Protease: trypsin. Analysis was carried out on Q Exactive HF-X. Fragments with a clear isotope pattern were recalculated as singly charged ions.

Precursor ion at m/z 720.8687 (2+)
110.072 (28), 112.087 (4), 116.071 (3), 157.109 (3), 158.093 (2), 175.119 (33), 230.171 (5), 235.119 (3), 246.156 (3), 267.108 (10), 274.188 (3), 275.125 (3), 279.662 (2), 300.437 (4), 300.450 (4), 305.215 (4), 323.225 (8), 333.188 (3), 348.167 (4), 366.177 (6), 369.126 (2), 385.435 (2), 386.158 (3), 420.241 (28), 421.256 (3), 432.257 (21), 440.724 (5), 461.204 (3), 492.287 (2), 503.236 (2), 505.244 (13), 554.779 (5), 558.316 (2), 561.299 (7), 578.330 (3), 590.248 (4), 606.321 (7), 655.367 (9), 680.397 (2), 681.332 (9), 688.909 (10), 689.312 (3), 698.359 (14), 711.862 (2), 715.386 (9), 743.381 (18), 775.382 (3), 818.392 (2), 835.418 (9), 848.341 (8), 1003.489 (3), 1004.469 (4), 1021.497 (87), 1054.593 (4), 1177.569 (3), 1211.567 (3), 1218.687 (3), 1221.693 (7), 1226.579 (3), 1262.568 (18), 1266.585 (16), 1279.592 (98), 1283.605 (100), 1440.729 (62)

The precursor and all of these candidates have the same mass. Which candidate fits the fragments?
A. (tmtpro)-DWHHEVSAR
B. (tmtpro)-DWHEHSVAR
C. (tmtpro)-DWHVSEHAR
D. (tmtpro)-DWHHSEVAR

It is A, (tmtpro)-DWHHEVSAR.

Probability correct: 0.99
Peak labels: 110.072 -> imm. H, 112.087 -> imm. R-NH3, 157.109 -> y1-H2O, 158.093 -> y1-NH3, 175.119 -> y1, 246.156 -> y2, 267.108 -> internal HE, 275.125 -> internal HH, 305.215 -> intact tag, 333.188 -> y3, 348.167 -> internal HEV-H2O, 366.177 -> internal HEV, 420.241 -> b1, 432.257 -> y4, 440.724 -> b4^2, 461.204 -> internal WHH, 503.236 -> internal HHEV, 505.244 -> b5^2, 554.779 -> b6^2, 561.299 -> y5, 578.330 -> a2, 590.248 -> internal WHHE, 606.321 -> b2, 681.332 -> y6-NH3, 698.359 -> y6, 711.862 -> p-H2O^2, 715.386 -> a3, 743.381 -> b3, 818.392 -> y7-NH3, 835.418 -> y7, 1003.489 -> y8-H2O, 1004.469 -> y8-NH3, 1021.497 -> y8, 1177.569 -> b7-H2O, 1440.729 -> p